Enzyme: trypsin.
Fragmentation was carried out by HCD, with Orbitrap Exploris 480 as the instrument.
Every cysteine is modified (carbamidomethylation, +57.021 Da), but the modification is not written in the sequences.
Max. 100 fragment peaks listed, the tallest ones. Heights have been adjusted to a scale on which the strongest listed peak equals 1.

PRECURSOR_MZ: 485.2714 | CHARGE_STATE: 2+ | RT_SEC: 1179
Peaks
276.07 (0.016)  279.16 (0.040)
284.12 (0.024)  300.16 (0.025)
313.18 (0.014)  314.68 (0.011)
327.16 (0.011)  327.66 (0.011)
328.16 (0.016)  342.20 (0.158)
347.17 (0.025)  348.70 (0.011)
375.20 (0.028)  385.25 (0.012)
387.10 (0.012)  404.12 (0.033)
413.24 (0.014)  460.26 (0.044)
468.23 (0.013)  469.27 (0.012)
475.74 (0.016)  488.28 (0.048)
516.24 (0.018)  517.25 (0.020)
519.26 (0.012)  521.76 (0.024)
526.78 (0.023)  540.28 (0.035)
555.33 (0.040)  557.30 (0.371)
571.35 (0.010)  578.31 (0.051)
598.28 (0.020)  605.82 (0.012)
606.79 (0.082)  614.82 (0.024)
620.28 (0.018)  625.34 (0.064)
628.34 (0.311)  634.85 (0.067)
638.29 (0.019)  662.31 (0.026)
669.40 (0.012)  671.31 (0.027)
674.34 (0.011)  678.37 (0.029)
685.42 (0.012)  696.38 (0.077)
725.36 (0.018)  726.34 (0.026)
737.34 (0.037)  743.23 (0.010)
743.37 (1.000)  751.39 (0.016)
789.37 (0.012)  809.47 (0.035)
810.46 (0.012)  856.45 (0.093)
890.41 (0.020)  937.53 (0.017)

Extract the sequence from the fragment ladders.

Precursor (2+) at m/z 485.2714: neutral mass 968.528 Da.

We read the y series from the C-terminus, starting from water plus a proton (19.018):
y? 347.17: +328.15 = a stretch that the mass alone does not identify
y? 460.26: +113.09 = L/I
y? 557.30: +97.04 = P
y? 628.34: +71.04 = A
y? 743.37: +115.03 = D
y? 856.45: +113.08 = L/I
Difference between MH+ and the last y ion: 113.09 = L/I

Take a proton (1.007) as the start and read the b series from the N-terminus:
b? 342.20: +341.19 = a stretch that the mass alone does not identify
b? 413.24: +71.04 = A

From these steps alone: LLDAPL[gap 328.15]. Any L could be I.

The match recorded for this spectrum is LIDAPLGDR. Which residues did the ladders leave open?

GDR accounts for the 328.15 gap (calc. 328.150).
The peptide's calculated mass is 968.529 Da.

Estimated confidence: near certain, 99%
Peak annotations: y3 (347.17), y4 (460.26), y5 (557.30), y5^2 (279.16), y6 (628.34), y6^2 (314.68), y7 (743.37), y8 (856.45), b3 (342.20), b4 (413.24), y5-NH3 (540.28), y7-H2O (725.36), y7-NH3 (726.34), a4 (385.25), DAP internal (284.12), IDA internal (300.16)
Likely interfering peptide: LECDQLAHLAER/3 at m/z 485.57, with y3 (375.20), y4 (488.28), y5 (625.34), y6 (696.38), y7 (809.47)